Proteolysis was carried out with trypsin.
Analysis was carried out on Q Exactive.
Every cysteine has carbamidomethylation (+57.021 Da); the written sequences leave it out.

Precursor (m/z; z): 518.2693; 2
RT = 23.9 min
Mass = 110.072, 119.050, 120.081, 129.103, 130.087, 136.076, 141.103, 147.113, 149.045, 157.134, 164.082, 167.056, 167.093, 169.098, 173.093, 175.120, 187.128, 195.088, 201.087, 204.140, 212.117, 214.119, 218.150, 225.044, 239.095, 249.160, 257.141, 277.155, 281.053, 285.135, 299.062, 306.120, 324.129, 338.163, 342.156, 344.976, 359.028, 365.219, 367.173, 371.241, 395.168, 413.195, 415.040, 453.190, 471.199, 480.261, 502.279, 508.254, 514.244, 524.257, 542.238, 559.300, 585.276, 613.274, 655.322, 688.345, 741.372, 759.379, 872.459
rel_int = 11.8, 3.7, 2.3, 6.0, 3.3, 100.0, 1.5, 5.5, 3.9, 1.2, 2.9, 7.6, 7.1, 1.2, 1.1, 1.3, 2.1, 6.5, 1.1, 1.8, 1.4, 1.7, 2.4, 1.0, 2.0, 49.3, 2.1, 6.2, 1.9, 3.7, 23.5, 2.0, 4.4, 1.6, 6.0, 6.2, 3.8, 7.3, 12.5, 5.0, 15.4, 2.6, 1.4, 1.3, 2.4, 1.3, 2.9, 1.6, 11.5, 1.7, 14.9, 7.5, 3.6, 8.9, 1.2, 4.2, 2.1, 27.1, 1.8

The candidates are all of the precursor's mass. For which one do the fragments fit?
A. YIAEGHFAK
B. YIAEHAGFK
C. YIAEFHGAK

Result: A, YIAEGHFAK.

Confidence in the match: secure, 99%
Annotated peaks: 110.072 -> imm H; 120.081 -> imm F; 129.103 -> y1-H2O; 130.087 -> y1-NH3; 136.076 -> imm Y; 147.113 -> y1; 167.093 -> int. GH-CO; 173.093 -> int. AE-CO; 195.088 -> int. GH; 201.087 -> int. AE; 218.150 -> y2; 249.160 -> a2; 257.141 -> int. HF-CO; 277.155 -> b2; 285.135 -> int. HF; 306.120 -> int. EGH-H2O; 324.129 -> int. EGH; 342.156 -> int. GHF; 365.219 -> y3; 395.168 -> int. AEGH; 413.195 -> int. GHFA; 471.199 -> int. EGHF; 502.279 -> y4; 559.300 -> y5; 688.345 -> y6; 741.372 -> y7-H2O; 759.379 -> y7; 872.459 -> y8